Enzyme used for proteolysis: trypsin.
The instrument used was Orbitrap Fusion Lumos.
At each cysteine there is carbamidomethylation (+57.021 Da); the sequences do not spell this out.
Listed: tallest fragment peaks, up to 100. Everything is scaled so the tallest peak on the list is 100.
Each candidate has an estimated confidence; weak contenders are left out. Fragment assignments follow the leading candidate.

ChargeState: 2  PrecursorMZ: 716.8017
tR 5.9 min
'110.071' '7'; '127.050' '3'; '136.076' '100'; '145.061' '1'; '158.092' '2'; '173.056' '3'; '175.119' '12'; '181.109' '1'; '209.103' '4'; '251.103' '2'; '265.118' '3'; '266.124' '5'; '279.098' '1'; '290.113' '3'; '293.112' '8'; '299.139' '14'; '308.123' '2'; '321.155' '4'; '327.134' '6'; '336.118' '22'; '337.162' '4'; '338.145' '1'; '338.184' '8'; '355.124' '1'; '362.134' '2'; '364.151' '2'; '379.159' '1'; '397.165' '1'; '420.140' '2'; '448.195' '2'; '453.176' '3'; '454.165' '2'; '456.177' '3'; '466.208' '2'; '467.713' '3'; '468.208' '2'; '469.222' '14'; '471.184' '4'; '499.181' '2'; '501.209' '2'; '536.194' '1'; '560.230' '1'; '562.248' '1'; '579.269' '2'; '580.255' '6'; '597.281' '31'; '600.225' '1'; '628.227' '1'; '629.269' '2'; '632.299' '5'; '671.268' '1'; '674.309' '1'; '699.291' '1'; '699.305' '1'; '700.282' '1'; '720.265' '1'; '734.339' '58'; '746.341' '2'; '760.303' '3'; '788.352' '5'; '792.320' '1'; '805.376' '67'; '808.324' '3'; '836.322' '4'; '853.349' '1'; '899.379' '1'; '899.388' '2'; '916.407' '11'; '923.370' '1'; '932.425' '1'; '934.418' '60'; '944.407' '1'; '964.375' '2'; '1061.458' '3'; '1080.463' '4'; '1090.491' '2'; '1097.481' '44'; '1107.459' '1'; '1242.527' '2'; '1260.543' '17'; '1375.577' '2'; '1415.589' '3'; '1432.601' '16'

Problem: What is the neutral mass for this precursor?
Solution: It is 1431.589 Da, since (m/z − 1.00728) × 2 gives that value.

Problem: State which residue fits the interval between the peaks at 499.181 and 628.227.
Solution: Observed difference: 129.046. Matching residue: glutamate (E). Residue mass: 129.043.

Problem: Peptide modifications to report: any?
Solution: Modifications to report: none.

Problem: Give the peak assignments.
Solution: 136.076 is imm. Y, 805.376 is y6, 934.418 is y7, 734.339 is y5, 1097.481 is y8, 597.281 is y4, 336.118 is b3, 1260.543 is y9, 1432.601 is p, 299.139 is internal YY-28, 469.222 is y3, 175.119 is y1, 916.407 is y7-18, 293.112 is internal YE, 338.184 is y2, 110.071 is imm. H, 327.134 is internal YY, 580.255 is y4-17, 266.124 is internal HQ, 788.352 is y6-17, 1080.463 is y8-17, 321.155 is y2-17, 209.103 is internal AH, 337.162 is internal AHQ, 471.184 is a4, 836.322 is b7, 265.118 is internal YE-28, 467.713 is y7^2, 456.177 is internal YYE, 808.324 is a7, 173.056 is b2, 251.103 is internal DY-28, 964.375 is b8, 1242.527 is y9-18, 364.151 is internal YEA, 579.269 is y4-18, 499.181 is b4, 308.123 is a3, 501.209 is internal YEAH, 1375.577 is y10, 158.092 is y1-17, 338.145 is internal EAH, 279.098 is internal DY, 397.165 is internal HQM, 560.230 is internal HQMY, 628.227 is b5, 145.061 is a2, 600.225 is a5, 181.109 is internal AH-28

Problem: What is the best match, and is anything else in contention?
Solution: GDYYEAHQMYR
Confidence: near certain

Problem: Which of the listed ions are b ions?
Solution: b2, b3, b4, b5, b7 and b8.

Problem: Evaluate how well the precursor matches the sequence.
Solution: From the calculated m/z, 716.8012, an error of +0.8 ppm follows.